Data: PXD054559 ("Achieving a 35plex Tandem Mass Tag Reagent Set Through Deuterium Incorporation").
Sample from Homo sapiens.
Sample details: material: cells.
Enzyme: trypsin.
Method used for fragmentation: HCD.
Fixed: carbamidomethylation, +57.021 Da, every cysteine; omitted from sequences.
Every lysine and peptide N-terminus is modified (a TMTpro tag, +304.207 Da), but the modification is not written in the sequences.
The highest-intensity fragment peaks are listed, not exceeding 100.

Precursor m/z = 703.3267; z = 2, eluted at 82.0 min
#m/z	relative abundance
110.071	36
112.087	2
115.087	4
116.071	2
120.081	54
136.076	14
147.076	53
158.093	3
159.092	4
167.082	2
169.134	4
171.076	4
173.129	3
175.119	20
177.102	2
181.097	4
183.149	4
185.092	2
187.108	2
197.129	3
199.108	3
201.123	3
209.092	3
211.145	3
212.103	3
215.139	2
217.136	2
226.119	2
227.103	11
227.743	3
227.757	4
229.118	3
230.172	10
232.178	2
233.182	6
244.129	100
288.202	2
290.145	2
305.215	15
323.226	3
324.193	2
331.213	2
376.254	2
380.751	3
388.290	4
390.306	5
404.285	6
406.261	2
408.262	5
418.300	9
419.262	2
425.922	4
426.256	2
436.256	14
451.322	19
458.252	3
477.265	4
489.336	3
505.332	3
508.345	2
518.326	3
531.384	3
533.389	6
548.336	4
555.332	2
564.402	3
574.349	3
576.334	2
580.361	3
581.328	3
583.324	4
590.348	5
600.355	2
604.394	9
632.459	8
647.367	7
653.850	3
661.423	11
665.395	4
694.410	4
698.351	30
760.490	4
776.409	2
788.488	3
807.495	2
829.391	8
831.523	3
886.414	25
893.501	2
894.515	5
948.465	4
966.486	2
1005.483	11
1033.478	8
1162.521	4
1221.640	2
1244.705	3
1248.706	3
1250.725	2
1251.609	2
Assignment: MFDMGFEPQ
Posterior probability: 99%
Other possibilities: none found
Monoisotopic mass: 1404.6378 Da; Precursor mass error: +0.7 ppm; Matched intensity: 48%; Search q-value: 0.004; Protein: Probable ATP-dependent RNA helicase DDX46 (DDX46, Q7L014); Residues: 534-542; Species: Homo sapiens; Termini: one end was not made by the enzyme; Order taken from the database: none
Matched peaks:
y(1): 147.076
y(2): 244.129
b(1): 436.256
b(2): 583.324
b(3): 698.351
b(4): 829.391
b(5): 886.414
b(6): 1033.478
b(7): 1162.521
y(2)-H2O: 226.119
y(2)-NH3: 227.103
a(1): 408.262
a(2): 555.332
a(6): 1005.483
F immonium: 120.081
whole tag: 305.215